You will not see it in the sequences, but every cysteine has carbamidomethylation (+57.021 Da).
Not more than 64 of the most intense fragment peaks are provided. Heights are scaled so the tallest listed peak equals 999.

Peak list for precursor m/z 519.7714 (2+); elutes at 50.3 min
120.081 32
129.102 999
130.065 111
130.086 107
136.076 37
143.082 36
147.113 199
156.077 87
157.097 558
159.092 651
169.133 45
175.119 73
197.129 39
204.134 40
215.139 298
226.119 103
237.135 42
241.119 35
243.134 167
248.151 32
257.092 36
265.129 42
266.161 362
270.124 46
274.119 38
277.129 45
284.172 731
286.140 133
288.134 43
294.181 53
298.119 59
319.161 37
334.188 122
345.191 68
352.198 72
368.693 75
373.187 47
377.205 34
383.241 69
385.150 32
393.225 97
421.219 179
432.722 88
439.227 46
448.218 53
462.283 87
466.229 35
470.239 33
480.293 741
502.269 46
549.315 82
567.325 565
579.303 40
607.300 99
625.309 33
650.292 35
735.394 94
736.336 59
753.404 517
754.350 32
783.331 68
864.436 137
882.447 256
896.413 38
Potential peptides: {"(+43.01)-LEWSPVHK": "99%"}
PTMs: carbamylation on the N-terminus | Mass error: -1.1 ppm | Protein: V-type proton ATPase subunit H (ATP6V1H, Q9UI12) | Order not shown by the fragments: none
Marked peaks:
120.081 32 ?
129.102 999 a1
130.065 111 ?
130.086 107 y1-NH3
136.076 37 ?
143.082 36 ?
147.113 199 y1
156.077 87 ?
157.097 558 b1
159.092 651 W immonium
169.133 45 internal PV-CO
175.119 73 ?
197.129 39 internal PV
204.134 40 ?
215.139 298 ?
226.119 103 ?
237.135 42 internal VH
241.119 35 ?
243.134 167 ?
248.151 32 ?
257.092 36 ?
265.129 42 ?
266.161 362 y2-H2O
270.124 46 ?
274.119 38 internal WS
277.129 45 ?
284.172 731 y2
286.140 133 b2
288.134 43 ?
294.181 53 ?
298.119 59 ?
319.161 37 ?
334.188 122 internal PVH
345.191 68 ?
352.198 72 ?
368.693 75 y6-NH3^2
373.187 47 ?
377.205 34 y6^2
383.241 69 y3
385.150 32 ?
393.225 97 ?
421.219 179 internal SPVH
432.722 88 y7-H2O^2
439.227 46 ?
448.218 53 ?
462.283 87 y4-H2O
466.229 35 ?
470.239 33 internal WSPV
480.293 741 y4
502.269 46 ?
549.315 82 y5-H2O
567.325 565 y5
579.303 40 ?
607.300 99 ?
625.309 33 ?
650.292 35 ?
735.394 94 y6-H2O
736.336 59 ?
753.404 517 y6
754.350 32 ?
783.331 68 ?
864.436 137 y7-H2O
882.447 256 y7
896.413 38 ?

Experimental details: The origin of the sample is Homo sapiens. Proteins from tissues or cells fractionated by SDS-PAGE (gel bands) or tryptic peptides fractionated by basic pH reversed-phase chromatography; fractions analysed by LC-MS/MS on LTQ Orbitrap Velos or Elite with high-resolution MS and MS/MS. Sample conditions: clinical group: histologically normal; time: adult; material: CD4+ T cells; extract: basic reversed-phase peptide fractionation; method: basic reversed-phase fractionation, LTQ Orbitrap Elite; fraction: 08. Peptides were generated by digestion with trypsin. Fragmentation technique: HCD.